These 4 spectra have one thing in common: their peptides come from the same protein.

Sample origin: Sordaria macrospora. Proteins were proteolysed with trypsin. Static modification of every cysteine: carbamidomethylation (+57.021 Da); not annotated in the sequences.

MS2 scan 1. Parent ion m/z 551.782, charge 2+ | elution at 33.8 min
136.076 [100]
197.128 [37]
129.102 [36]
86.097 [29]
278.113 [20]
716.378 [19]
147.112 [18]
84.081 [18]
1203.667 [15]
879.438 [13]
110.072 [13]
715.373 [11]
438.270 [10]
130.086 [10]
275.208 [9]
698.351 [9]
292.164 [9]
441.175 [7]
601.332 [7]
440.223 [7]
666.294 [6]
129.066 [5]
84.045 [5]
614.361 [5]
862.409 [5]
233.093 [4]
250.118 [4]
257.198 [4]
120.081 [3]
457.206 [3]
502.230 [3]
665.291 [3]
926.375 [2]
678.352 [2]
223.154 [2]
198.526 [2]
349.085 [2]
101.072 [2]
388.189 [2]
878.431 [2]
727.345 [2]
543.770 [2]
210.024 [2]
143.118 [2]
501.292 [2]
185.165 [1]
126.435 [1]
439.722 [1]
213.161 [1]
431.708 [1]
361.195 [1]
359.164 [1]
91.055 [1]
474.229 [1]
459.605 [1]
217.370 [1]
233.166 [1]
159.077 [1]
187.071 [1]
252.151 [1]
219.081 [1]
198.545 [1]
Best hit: [Gln->pyro-Glu]-QIYNYYKK [0.99]
Fragment ions: 147.112 = y1, 275.208 = y2, 438.270 = y3, 601.332 = y4, 715.373 = y5, 878.431 = y6, 439.722 = y6^2, 388.189 = b3, 502.230 = b4, 665.291 = b5, 129.102 = y1-18, 130.086 = y1-17, 257.198 = y2-18, 698.351 = y5-17, 84.045 = a1, 197.128 = a2, 250.118 = int(YN-28), 278.113 = int(YN), 292.164 = int(YK), 441.175 = int(YNY), 84.081 = imm(K-17), 86.097 = imm(L/I), 101.072 = imm(Q), 136.076 = imm(Y)

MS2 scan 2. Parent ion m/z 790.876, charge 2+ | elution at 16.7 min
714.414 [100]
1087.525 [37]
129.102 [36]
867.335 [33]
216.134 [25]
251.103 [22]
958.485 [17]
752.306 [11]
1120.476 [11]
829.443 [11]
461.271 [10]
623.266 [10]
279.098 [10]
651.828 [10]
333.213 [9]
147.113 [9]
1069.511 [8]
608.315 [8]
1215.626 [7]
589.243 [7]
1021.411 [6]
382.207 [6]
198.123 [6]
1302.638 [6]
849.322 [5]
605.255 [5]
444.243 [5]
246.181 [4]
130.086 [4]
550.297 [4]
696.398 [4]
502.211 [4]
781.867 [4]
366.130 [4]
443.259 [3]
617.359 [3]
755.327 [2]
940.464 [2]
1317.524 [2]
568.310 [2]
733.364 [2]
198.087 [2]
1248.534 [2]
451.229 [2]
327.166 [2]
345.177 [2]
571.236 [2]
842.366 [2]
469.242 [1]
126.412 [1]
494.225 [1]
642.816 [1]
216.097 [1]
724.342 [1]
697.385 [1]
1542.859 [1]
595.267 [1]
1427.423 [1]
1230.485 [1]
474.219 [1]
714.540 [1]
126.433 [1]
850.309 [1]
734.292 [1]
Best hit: DYSKEEDPGVQSVK [0.99]
Fragment ions: 147.113 = y1, 246.181 = y2, 333.213 = y3, 461.271 = y4, 617.359 = y6, 714.414 = y7, 829.443 = y8, 958.485 = y9, 1087.525 = y10, 1215.626 = y11, 608.315 = y11^2, 1302.638 = y12, 651.828 = y12^2, 733.364 = y13^2, 279.098 = b2, 366.130 = b3, 494.225 = b4, 623.266 = b5, 752.306 = b6, 867.335 = b7, 1021.411 = b9, 1120.476 = b10, 1248.534 = b11, 129.102 = y1-18, 130.086 = y1-17, 443.259 = y4-18, 444.243 = y4-17, 696.398 = y7-18, 697.385 = y7-17, 940.464 = y9-18, 1069.511 = y10-18, 642.816 = y12-18^2, 605.255 = b5-18, 734.292 = b6-18, 849.322 = b7-18, 850.309 = b7-17, 251.103 = a2, 781.867 = prec-18^2, 198.087 = int(QS-18), 198.123 = int(SK-18), 216.097 = int(QS), 216.134 = int(SK), 327.166 = int(SKE-18), 345.177 = int(SKE), 382.207 = int(PGVQ), 469.242 = int(PGVQS), 474.219 = int(SKEE), 502.211 = int(KEED), 568.310 = int(PGVQSV)

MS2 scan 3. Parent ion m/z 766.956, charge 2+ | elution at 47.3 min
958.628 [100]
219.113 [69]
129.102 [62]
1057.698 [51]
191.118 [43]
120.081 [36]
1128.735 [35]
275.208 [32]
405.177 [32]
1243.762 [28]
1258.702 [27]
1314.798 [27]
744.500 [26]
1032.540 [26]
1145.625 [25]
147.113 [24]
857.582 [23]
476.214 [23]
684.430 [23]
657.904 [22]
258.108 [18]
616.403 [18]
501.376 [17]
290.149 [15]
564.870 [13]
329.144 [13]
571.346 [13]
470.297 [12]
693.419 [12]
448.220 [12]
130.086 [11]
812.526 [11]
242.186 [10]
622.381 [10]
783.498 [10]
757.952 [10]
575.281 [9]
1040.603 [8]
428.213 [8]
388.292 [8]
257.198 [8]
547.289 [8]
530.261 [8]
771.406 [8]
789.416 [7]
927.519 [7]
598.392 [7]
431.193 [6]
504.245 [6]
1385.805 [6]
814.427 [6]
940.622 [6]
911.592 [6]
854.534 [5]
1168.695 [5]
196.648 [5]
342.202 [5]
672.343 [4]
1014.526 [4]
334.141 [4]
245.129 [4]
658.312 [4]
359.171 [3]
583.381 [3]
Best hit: FAADAVTLKDIIKK [0.99]
Fragment ions: 147.113 = y1, 275.208 = y2, 388.292 = y3, 501.376 = y4, 616.403 = y5, 744.500 = y6, 857.582 = y7, 958.628 = y8, 1057.698 = y9, 1128.735 = y10, 564.870 = y10^2, 1243.762 = y11, 622.381 = y11^2, 1314.798 = y12, 657.904 = y12^2, 693.419 = y13^2, 219.113 = b2, 290.149 = b3, 405.177 = b4, 476.214 = b5, 575.281 = b6, 789.416 = b8, 1032.540 = b10, 1145.625 = b11, 1258.702 = b12, 129.102 = y1-18, 130.086 = y1-17, 257.198 = y2-18, 598.392 = y5-18, 940.622 = y8-18, 771.406 = b8-18, 1014.526 = b10-18, 191.118 = a2, 448.220 = a5, 547.289 = a6, 757.952 = prec-18^2, 242.186 = int(LK), 258.108 = int(AAD), 329.144 = int(AADA), 342.202 = int(DII), 470.297 = int(LKDI), 120.081 = imm(F)

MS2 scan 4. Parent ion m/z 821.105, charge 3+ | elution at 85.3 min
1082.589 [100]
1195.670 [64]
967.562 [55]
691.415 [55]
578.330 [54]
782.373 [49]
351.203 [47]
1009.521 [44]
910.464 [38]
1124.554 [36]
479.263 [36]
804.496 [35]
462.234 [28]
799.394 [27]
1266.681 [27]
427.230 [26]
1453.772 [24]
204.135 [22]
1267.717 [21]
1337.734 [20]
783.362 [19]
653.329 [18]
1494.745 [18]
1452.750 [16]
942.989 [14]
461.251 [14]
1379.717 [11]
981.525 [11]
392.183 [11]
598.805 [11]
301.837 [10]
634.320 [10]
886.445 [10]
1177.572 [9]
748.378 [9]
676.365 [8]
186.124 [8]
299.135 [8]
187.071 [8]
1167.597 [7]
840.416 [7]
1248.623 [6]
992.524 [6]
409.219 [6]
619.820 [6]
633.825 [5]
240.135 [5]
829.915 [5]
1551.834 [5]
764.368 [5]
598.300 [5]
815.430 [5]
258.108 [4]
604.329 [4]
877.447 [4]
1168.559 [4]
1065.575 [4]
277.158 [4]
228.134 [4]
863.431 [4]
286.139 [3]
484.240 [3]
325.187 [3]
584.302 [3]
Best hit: KGPGSPEEKVDAALDYLLVQFGK [0.99]
Fragment ions: 204.135 = y2, 351.203 = y3, 479.263 = y4, 240.135 = y4^2, 578.330 = y5, 691.415 = y6, 804.496 = y7, 967.562 = y8, 1082.589 = y9, 1195.670 = y10, 1337.734 = y12, 1551.834 = y14, 186.124 = b2, 427.230 = b5, 653.329 = b7, 782.373 = b8, 910.464 = b9, 1009.521 = b10, 1124.554 = b11, 598.300 = b12^2, 633.825 = b13^2, 1379.717 = b14, 1494.745 = b15, 461.251 = y4-18, 462.234 = y4-17, 1065.575 = y9-17, 409.219 = b5-18, 764.368 = b8-18, 1177.572 = b12-18, 1248.623 = b13-18, 877.447 = b17-17^2, 815.430 = prec-17^3, 187.071 = int(DA), 228.134 = int(VQ), 258.108 = int(DAA), 286.139 = int(VDA), 299.135 = int(GPGS), 392.183 = int(LDY), 484.240 = int(PEEK)

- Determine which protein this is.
  Transaldolase (SMACR_05032, A0A8S9A325).

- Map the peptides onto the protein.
  KGPGSPEEKVDAALDYLLVQFGK (62-84), DYSKEEDPGVQSVK (195-208), QIYNYYKK (209-216), FAADAVTLKDIIKK (307-320).

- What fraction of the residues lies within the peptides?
  59 out of 324 residues (18%).